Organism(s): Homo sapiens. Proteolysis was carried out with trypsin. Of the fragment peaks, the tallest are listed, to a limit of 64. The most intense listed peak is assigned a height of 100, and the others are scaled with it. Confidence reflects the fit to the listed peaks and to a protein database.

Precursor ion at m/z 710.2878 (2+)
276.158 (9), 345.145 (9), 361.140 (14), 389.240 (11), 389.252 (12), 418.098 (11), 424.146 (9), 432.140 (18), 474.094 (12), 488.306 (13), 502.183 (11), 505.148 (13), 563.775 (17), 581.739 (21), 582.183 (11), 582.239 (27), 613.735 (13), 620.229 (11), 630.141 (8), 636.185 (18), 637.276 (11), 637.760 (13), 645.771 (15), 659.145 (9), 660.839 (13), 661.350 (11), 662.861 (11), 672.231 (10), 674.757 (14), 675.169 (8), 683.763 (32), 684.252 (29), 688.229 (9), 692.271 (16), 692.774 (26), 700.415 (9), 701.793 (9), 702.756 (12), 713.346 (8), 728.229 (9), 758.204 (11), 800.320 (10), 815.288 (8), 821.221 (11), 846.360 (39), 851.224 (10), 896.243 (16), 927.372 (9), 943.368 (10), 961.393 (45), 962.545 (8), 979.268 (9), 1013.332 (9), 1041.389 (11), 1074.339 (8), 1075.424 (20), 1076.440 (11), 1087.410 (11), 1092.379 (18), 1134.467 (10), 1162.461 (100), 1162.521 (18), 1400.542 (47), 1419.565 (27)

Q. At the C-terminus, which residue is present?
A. Residue: lysine (K).

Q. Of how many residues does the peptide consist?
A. It contains 11 residues.

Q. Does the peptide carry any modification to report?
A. Yes. To be listed: phosphorylation on Y7.

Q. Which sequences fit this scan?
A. EQSNDDY[Phospho]VLEK
Est. probability: 0.99

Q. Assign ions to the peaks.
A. y2 (276.158) | y3 (389.240) | y4 (488.306) | y6 (846.360) | y7 (961.393) | y8 (1075.424) | y9 (1162.461) | y9^2 (581.739) | y10^2 (645.771) | b3 (345.145) | y7-H2O (943.368) | b8-H2O (1013.332) | parent (1419.565) | internal SNDD (432.140) | internal DDY[Phospho] (474.094) | y9^2 isotope (582.239)

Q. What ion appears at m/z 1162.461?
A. The signal at m/z 1162.461 is annotated y9: the last 9 residues (SNDDYVLEK), charge 1+.

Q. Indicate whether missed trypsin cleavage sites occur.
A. No site was missed.

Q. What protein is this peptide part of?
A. DNA excision repair protein ERCC-6 (ERCC6, Q03468), residues 1244 to 1254.

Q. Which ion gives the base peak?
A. m/z 1162.461 is identified as y9, representing the last 9 residues (SNDDYVLEK), charge 1+.